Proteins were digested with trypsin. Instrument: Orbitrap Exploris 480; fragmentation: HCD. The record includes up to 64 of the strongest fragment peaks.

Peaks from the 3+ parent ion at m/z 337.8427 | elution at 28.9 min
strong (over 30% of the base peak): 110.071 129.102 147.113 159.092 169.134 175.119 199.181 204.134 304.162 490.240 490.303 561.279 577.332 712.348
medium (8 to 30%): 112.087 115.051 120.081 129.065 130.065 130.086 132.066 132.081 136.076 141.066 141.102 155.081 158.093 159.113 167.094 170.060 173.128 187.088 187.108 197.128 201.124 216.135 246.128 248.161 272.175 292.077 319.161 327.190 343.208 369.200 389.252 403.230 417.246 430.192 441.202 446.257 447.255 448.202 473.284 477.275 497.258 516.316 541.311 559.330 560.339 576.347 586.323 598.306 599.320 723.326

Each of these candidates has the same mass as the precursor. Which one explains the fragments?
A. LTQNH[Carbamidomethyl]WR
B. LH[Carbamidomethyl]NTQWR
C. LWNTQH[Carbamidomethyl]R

The peptide is LWNTQH[Carbamidomethyl]R (C).

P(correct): 90%
Matched peaks:
mz,ion
175.119,y1
369.200,y2
497.258,y3
598.306,y4
712.348,y5
158.093,y1-17
441.202,y6-17^2+
272.175,a2
110.071,immonium H
112.087,immonium R-17
159.092,immonium W